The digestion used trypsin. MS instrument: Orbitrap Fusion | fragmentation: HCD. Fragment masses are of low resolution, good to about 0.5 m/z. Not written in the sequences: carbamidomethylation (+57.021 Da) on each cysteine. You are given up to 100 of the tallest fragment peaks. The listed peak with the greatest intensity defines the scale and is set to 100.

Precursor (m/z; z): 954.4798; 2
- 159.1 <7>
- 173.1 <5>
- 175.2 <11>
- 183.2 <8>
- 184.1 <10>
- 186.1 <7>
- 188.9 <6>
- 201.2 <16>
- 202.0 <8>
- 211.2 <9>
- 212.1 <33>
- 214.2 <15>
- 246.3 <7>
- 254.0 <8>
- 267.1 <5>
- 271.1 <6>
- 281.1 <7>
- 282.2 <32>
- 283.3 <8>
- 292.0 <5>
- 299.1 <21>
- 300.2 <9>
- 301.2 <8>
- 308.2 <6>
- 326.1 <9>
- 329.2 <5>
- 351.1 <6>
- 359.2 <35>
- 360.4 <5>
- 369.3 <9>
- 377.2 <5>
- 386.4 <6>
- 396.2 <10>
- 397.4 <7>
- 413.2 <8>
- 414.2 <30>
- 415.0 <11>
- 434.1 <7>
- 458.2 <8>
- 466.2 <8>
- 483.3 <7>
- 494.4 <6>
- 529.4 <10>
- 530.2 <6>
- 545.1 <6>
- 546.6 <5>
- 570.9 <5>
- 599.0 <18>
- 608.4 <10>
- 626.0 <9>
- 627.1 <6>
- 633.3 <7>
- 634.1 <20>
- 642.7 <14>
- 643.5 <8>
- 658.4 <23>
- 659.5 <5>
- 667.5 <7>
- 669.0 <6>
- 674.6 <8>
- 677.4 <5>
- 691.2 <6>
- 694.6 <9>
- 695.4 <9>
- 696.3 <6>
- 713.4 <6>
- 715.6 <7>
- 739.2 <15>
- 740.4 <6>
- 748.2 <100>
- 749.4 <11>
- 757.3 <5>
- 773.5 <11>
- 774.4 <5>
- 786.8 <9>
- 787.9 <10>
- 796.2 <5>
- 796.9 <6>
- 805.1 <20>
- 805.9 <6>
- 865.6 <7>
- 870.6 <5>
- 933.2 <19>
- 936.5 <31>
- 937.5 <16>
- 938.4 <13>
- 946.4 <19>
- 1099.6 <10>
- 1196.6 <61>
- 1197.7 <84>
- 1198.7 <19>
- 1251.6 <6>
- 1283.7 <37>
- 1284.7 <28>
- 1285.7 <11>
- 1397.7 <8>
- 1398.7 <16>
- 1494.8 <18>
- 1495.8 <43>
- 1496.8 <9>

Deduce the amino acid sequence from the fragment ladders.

Since the precursor at m/z 954.4798 has charge 2+, its neutral mass is 1906.945 Da.

Take water plus a proton (19.018) as the start and read the y series from the C-terminus:
y1 175.2: +156.2 = R
y2 246.3: +71.1 = A
y3 359.2: +112.9 = L/I
y4 458.2: +99.0 = V
y5 529.4: +71.2 = A
y6 658.4: +129.0 = E
y7 773.5: +115.1 = D
y8 936.5: +163.0 = Y
y9 1099.6: +163.1 = Y
y10 1196.6: +97.0 = P
y11 1283.7: +87.1 = S
y12 1397.7: +114.0 = N
y13 1494.8: +97.1 = P
Spacing between the final y ion and MH+: 413.2 = a gap, left open

b ladder as read from the N-terminus, with a proton (1.007) as the base:
b2 201.2: +200.2 = a gap that fits A + E, or L/I + S, or T + V (order open)
b3 300.2: +99.0 = V
b4 414.2: +114.0 = N

These steps get as far as [200.2]VNPNSPYYDEAVLAR, leaving the gaps open. Leu and Ile weigh the same, so both are written L.

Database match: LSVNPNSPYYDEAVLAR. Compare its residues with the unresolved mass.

200.2 = LS (calculated 200.116)
Whole peptide: calculated 1906.942 Da, measured 1906.945.

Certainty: confident
Peak annotations:
173.1: a_2
175.2: y_1
183.2: b_2-H2O
184.1: b_2-NH3
201.2: b_2
246.3: y_2
282.2: b_3-H2O
300.2: b_3
359.2: y_3
360.4: y_3 13C
386.4: a_4
396.2: b_4-H2O
414.2: b_4
458.2: y_4
483.3: a_5
494.4: b_5-NH3
529.4: y_5
599.0: y_10++
608.4: b_6-NH3
658.4: y_6
659.5: y_6 13C
695.4: b_7-NH3
748.2: y_13++
773.5: y_7
774.4: y_7 13C
805.1: y_14++
936.5: y_8
937.5: y_8 13C
1099.6: y_9
1196.6: y_10
1283.7: y_11
1284.7: y_11 13C
1397.7: y_12
1494.8: y_13